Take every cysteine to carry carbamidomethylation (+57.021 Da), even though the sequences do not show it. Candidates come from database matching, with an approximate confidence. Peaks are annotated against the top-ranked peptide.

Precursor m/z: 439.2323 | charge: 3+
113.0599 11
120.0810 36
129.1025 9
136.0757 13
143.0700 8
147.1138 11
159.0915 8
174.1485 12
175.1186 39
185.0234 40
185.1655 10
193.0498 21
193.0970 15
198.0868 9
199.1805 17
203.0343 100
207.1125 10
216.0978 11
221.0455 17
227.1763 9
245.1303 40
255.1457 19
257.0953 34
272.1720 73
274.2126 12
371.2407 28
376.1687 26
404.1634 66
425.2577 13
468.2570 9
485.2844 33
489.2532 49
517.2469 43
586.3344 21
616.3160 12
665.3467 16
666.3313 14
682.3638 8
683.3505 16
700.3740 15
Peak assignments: 175.1186 = y1+, 272.1720 = y2+, 371.2407 = y3+, 485.2844 = y4+, 586.3344 = y5+, 700.3740 = y6+, 257.0953 = b2+, 404.1634 = b3+, 517.2469 = b4+, 616.3160 = b5+, 255.1457 = y2-NH3+, 468.2570 = y4-NH3+, 682.3638 = y6-H2O+, 683.3505 = y6-NH3+, 376.1687 = a3+, 489.2532 = a4+, 198.0868 = int(NT-H2O), 216.0978 = int(NT), 120.0810 = imm. F
First choice: [Formyl]-PMFIVNTNVPR
Reliability: 90%
Modified residues: formylation on the N-terminus; Formula: C59H94N16O16S; Calculated monoisotopic mass: 1314.6754 Da; Error: -0.3 ppm; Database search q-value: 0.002; Precursor neutral mass: 1314.675 Da; Order not fixed by the main ion series: P1-M2

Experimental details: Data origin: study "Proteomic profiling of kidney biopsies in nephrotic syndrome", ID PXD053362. Sampled organism(s): Homo sapiens. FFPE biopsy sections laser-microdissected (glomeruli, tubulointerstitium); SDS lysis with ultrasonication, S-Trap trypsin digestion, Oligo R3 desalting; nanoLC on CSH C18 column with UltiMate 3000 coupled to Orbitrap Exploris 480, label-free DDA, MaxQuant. The protease used was trypsin. Instrument used: Orbitrap Exploris 480. Fragmentation used: HCD.